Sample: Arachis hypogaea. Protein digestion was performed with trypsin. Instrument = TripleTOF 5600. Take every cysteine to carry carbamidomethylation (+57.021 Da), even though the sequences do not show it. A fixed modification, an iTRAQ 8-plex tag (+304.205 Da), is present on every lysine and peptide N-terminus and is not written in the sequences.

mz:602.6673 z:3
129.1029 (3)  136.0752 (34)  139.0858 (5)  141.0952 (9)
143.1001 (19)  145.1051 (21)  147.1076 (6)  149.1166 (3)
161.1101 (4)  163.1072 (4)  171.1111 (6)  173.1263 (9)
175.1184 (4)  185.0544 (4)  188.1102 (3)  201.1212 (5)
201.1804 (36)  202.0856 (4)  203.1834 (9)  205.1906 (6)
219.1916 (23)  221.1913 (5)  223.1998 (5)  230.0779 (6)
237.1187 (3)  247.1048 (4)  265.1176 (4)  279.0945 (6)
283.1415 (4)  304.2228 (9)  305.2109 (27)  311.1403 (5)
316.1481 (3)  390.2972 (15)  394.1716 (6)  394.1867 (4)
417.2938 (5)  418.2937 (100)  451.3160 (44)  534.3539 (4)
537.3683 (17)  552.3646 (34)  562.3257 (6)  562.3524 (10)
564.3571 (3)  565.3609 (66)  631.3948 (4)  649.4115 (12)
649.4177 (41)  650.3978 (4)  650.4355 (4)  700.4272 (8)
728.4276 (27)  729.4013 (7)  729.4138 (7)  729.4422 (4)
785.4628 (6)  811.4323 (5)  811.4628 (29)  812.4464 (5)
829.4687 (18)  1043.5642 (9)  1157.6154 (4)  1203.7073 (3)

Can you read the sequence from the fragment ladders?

Precursor neutral mass is 1804.980 Da (m/z 602.6673, charge state 3+).

Reading from the C-terminal end, the y series starts at water plus a proton (19.018):
y1 451.3160: +432.2982 = K(+304.21)
y2 552.3646: +101.0486 = T
y3 649.4177: +97.0531 = P
The gap from the last y ion to the whole peptide (MH+) is 1156.57, which corresponds to a gap (residues unknown)

From the N-terminus, the b series, with one proton (1.007) as its origin:
b1 418.2937: +417.2864 = L/I with the terminal +304.21
b2 565.3609: +147.0672 = F
b3 728.4276: +163.0667 = Y
b4 829.4687: +101.0411 = T
b6 1043.5642: +214.0955 = tentatively D + V, order unknown
b7 1157.6154: +114.0512 = N
MH+ less water exceeds the last b ion by 630.36, corresponding to a gap (residues unknown)

Putting the steps together: LFYT(214.0955 Da)NPTK. This is not a full sequence. I and L are not distinguished.

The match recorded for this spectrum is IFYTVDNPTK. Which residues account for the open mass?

214.0955 Da is VD, whose residues add up to 214.095.
Peptide mass: 1805.018 Da (calculated).

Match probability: 99%
Identified fragments: 136.0752 (Y immonium), 173.1263 (internal TV-CO), 201.1212 (internal TV), 230.0779 (internal DN), 247.1048 (internal YT-H2O), 265.1176 (internal YT), 283.1415 (internal FY-CO), 305.2109 (cleaved tag), 311.1403 (internal FY), 316.1481 (internal TVD), 390.2972 (a1), 418.2937 (b1), 451.3160 (y1), 534.3539 (y2-H2O), 537.3683 (a2), 552.3646 (y2), 565.3609 (b2), 649.4177 (y3), 700.4272 (a3), 728.4276 (b3), 811.4628 (b4-H2O), 829.4687 (b4), 1043.5642 (b6), 1157.6154 (b7)